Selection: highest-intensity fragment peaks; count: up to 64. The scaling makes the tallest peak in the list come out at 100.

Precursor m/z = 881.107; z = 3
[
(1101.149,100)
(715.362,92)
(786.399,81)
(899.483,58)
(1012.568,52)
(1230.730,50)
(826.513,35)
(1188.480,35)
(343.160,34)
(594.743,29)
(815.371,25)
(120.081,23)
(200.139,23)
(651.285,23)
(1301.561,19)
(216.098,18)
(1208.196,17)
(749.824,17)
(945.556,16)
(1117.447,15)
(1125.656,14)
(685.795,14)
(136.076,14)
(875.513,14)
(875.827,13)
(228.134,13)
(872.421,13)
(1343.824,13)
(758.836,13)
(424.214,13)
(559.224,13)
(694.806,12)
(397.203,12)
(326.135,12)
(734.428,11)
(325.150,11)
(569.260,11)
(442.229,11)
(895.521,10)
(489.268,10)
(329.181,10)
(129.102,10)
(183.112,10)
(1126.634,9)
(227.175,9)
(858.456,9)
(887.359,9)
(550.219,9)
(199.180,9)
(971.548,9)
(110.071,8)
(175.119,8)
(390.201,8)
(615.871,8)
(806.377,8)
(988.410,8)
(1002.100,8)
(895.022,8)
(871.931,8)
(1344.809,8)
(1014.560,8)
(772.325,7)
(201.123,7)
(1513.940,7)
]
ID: DDHSFGLDTEALSQILLAPEVQDK
Match probability: 99%
Next best: nothing close
PTMs: none
Chemical formula: C115H181N29O42
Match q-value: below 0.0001
Observed mass: 2640.299 Da
Peak identities:
- imm. H, 110.071
- imm. F, 120.081
- y1-H2O, 129.102
- int(LS-H2O), 183.112
- int(IL-CO), 199.180
- int(VQ-CO), 200.139
- int(LS), 201.123
- int(SQ), 216.098
- int(IL), 227.175
- int(VQ), 228.134
- int(LSQ), 329.181
- int(VQD), 343.160
- y3, 390.201
- y4, 489.268
- b10-H2O²⁺, 550.219
- b10²⁺, 559.224
- int(PEVQD), 569.260
- b11²⁺, 594.743
- b12²⁺, 651.285
- b13-H2O²⁺, 685.795
- b13²⁺, 694.806
- y6, 715.362
- b14-H2O²⁺, 749.824
- b14²⁺, 758.836
- b7, 772.325
- y7, 786.399
- b15-H2O²⁺, 806.377
- b15²⁺, 815.371
- b16²⁺, 871.931
- b8, 887.359
- y8, 899.483
- b9, 988.410
- y9, 1012.568
- b10, 1117.447
- y10, 1125.656
- b11, 1188.480
- b12, 1301.561

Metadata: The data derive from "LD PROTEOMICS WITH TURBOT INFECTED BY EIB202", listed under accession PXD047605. Sample organism: Scophthalmus maximus. Experimental condition: material: liver lipid droplets; time: 48 hours post-injection; treatment: PBS injection (control). The protease used was trypsin. Peptides were fragmented with HCD and the spectra were recorded on Q Exactive HF.